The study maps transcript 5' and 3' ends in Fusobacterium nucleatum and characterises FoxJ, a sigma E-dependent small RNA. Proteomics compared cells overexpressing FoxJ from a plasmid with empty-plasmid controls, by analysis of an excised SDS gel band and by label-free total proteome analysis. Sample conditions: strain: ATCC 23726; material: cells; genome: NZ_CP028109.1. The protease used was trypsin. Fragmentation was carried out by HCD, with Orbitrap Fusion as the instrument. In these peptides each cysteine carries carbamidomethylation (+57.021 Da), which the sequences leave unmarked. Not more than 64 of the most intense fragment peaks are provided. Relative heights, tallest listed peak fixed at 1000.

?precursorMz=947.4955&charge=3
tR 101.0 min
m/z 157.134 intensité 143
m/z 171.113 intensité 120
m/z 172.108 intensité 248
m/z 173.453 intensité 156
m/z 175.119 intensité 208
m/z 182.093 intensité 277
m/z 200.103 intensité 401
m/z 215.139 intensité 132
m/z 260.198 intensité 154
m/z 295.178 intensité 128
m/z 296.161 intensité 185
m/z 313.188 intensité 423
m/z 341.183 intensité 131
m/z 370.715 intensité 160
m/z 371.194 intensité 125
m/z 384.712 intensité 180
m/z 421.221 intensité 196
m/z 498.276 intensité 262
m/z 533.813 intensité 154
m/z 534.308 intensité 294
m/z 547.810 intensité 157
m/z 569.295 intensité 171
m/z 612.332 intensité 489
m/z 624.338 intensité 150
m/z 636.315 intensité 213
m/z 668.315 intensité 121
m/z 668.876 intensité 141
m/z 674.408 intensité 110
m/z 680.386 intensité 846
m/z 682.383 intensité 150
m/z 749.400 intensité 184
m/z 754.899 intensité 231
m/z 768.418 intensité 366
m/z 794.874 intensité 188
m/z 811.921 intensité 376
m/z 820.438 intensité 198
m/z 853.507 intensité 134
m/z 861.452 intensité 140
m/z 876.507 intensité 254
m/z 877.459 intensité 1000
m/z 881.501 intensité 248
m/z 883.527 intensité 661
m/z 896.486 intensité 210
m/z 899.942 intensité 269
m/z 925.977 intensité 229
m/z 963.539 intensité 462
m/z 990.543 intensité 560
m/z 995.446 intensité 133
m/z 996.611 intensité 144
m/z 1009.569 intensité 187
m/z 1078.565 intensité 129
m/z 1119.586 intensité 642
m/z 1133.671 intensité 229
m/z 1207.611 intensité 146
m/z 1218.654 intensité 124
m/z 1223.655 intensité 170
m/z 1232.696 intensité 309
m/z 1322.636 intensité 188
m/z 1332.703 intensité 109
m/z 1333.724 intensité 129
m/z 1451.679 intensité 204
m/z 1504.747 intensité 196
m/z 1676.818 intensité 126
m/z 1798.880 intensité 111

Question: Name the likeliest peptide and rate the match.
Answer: TYRIPHIGGVEIGDNVEIGALTTVCR - 99%

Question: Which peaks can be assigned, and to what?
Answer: 175.119 y1 | 636.315 y5 | 749.400 y6 | 820.438 y7 | 877.459 y8 | 990.543 y9 | 1119.586 y10 | 1218.654 y11 | 1332.703 y12 | 1504.747 y14 | 421.221 b3 | 534.308 b4 | 768.418 b6 | 384.712 b6²⁺ | 881.501 b7 | 498.276 b9²⁺ | 547.810 b10²⁺ | 1223.655 b11 | 612.332 b11²⁺ | 668.876 b12²⁺ | 754.899 b14²⁺ | 811.921 b15²⁺ | 861.452 b16²⁺ | 925.977 b17²⁺ | 853.507 a7 | 171.113 internal IG | 215.139 internal LT | 371.194 internal EIGA
Likely also present: QAIPTIQEIHQSDADLLDPLHEDEDSPVPGLTHR (4+), giving 200.103 b2 | 313.188 b3 | 680.386 y6 | 876.507 y8 | 963.539 y9 | 1078.565 y10 | 1207.611 y11 | 1322.636 y12 | 1451.679 y13 | 1798.880 y16